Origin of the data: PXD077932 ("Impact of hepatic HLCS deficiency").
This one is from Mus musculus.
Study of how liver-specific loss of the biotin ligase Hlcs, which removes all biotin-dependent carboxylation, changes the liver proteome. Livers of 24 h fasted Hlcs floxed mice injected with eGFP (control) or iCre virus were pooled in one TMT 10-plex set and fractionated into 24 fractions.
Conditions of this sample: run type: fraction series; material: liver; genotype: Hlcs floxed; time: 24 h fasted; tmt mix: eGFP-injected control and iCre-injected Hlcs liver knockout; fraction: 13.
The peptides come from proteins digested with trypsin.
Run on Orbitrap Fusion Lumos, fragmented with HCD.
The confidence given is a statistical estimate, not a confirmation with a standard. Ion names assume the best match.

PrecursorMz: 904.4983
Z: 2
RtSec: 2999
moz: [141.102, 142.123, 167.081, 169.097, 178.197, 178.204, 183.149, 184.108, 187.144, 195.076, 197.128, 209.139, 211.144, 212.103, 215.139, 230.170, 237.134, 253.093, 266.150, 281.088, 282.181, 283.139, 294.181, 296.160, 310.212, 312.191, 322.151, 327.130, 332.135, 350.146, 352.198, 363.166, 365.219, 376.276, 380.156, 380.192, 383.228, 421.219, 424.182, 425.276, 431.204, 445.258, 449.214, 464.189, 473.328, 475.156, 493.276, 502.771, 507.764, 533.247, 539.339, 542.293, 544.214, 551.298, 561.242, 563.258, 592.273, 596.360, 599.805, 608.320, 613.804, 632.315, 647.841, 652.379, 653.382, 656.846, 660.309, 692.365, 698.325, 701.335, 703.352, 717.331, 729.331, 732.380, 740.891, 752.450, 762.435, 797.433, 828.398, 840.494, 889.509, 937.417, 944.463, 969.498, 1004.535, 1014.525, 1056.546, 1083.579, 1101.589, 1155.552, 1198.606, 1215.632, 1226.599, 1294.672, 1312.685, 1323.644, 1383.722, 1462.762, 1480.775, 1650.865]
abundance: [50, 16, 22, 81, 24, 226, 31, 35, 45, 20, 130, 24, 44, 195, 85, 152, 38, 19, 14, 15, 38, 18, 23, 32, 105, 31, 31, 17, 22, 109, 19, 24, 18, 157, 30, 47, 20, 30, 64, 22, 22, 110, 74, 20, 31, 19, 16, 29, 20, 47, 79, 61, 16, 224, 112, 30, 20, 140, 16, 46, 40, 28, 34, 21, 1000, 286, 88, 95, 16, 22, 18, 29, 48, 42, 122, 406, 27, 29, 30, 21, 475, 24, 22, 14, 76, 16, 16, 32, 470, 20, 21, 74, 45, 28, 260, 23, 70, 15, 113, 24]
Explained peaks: 376.276: y1, 539.339: y2, 596.360: y3, 653.382: y4, 752.450: y5, 889.509: y6, 1004.535: y7, 502.771: y7^2+, 1101.589: y8, 551.298: y8^2+, 1215.632: y9, 608.320: y9^2+, 1312.685: y10, 656.846: y10^2+, 1383.722: y11, 692.365: y11^2+, 1480.775: y12, 740.891: y12^2+, 797.433: y13^2+, 215.139: b2, 425.276: b4, 1056.546: b10, 1083.579: y8-18, 542.293: y8-18^2+, 1198.606: y9-17, 599.805: y9-17^2+, 1294.672: y10-18, 647.841: y10-18^2+, 1462.762: y12-18, 732.380: y12-17^2+, 197.128: b2-18, 310.212: b3-18, 187.144: a2, 141.102: int PA-28, 169.097: int PA, 183.149: int LP-28, 184.108: int PN-28, 209.139: int HV-28, 211.144: int LP, 212.103: int PN, 237.134: int HV, 253.093: int DH, 266.150: int PAP, 282.181: int LPA, 283.139: int APN, 294.181: int TLP-18, 312.191: int TLP, 327.130: int NPD, 350.146: int PDH, 380.192: int PAPN, 383.228: int TLPA, 424.182: int PNPD, 449.214: int PDHV, 464.189: int NPDH, 561.242: int PNPDH, 563.258: int PDHVGG, 592.273: int PAPNPD, 660.309: int PNPDHV, 230.170: whole tag
Possible identities:
  ITLPAPNPDHVGGYK[+229.1629] (confidence 0.99)
Formula: C80[13C]4H131N20[15N]O23
Calculated monoisotopic mass: 1806.9831 Da
Precursor mass error: -0.6 ppm
Protein: Electrogenic aspartate/glutamate antiporter SLC25A13, mitochondrial (Slc25a13, Q9QXX4)
Position in protein: 628-642
Species: Mus musculus
Precursor neutral mass: 1806.982 Da
Residues whose order the peaks leave open: I1-T2